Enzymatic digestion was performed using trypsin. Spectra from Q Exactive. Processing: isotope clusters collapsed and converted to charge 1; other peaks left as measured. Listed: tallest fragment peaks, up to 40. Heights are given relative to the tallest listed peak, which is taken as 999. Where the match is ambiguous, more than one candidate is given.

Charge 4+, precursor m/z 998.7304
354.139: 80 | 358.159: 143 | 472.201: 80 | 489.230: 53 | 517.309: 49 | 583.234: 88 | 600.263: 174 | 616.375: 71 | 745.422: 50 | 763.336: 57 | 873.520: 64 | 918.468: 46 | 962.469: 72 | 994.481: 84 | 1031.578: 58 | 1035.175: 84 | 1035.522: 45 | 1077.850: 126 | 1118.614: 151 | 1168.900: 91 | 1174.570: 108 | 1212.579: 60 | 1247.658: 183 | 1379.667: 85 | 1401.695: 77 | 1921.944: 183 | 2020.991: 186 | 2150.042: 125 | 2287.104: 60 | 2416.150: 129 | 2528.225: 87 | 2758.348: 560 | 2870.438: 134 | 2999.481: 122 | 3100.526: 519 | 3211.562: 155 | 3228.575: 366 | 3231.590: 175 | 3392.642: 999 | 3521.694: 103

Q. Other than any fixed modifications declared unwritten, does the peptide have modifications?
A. Yes, it has deamidation on Q25.

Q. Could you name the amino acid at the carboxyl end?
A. R = arginine.

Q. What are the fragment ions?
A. 358.159 -> b3 | 472.201 -> b4 | 517.309 -> y4 | 583.234 -> b5-NH3 | 600.263 -> b5 | 616.375 -> y5 | 745.422 -> y6 | 763.336 -> b6 | 873.520 -> y7 | 994.481 -> precursor-NH3++++ | 1031.578 -> y9 | 1118.614 -> y10 | 1247.658 -> y11 | 1379.667 -> y25++ | 1921.944 -> y18 | 2020.991 -> y19 | 2150.042 -> y20 | 2287.104 -> y21 | 2416.150 -> y22 | 2758.348 -> y25 | 2999.481 -> y27 | 3100.526 -> y28 | 3211.562 -> y29-H2O | 3392.642 -> y30

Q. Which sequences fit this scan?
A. DIENQYETQITQIEHEVSSSGQEVQ(+0.98)SSAKEVTQLR
Estimated confidence: fairly high, 95%

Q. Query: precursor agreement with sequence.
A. The calculated m/z comes out at 998.7305, for an error of -0.1 ppm.

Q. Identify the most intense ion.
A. m/z 3392.642, ion y30, the last 30 residues (YETQITQIEHEVSSSGQEVQSSAKEVTQLR), charge 1+.